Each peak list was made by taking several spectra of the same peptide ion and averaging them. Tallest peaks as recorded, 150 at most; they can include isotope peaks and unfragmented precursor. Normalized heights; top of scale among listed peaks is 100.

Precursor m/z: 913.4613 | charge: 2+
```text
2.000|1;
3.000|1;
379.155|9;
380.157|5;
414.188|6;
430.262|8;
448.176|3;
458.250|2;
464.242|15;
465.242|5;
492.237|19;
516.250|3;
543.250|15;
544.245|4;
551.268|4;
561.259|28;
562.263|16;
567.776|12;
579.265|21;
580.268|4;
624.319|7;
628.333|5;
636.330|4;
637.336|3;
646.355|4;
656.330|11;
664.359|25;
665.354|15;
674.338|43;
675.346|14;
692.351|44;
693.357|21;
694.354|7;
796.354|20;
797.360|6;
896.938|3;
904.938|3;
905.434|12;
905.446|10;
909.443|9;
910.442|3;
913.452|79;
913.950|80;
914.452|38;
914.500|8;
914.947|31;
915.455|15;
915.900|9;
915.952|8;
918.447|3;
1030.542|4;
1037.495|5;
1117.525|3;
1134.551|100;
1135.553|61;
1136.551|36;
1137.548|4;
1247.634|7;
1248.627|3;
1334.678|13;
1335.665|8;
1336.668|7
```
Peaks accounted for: 379.155 b4, 464.242 a5, 465.242 a5 isotope, 492.237 b5, 551.268 a6, 561.259 b6-H2O, 562.263 b6-H2O isotope, 567.776 y9(2+), 579.265 b6, 580.268 b6 isotope, 624.319 y10(2+), 636.330 y5, 637.336 y5 isotope, 664.359 a7, 665.354 a7 isotope, 674.338 b7-H2O, 675.346 b7-H2O isotope, 692.351 b7, 693.357 b7 isotope, 694.354 b7 2nd isotope, 796.354 y6, 797.360 y6 isotope, 904.938 parent-NH3(2+), 909.443 y7, 910.442 y7 isotope, 913.452 parent(2+), 913.950 parent(2+) isotope, 914.452 parent(2+) 2nd isotope, 914.947 parent(2+) 3rd isotope, 1030.542 b10, 1037.495 y8, 1117.525 y9-NH3, 1134.551 y9, 1135.553 y9 isotope, 1136.551 y9 2nd isotope, 1137.548 y9 3rd isotope, 1247.634 y10, 1248.627 y10 isotope, 1334.678 y11, 1335.665 y11 isotope, 1336.668 y11 2nd isotope
Leading candidate: FSSGLSLPQIC(cam)ENFVK 99%
PTMs: carbamidomethylation on C11
Theoretical neutral mass: 1824.9080 Da
Matched intensity: 86%
Order not shown by the fragments: F1-G4, E12-K16

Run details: Taxon: Zea mays. MS/MS fragmentation: CID.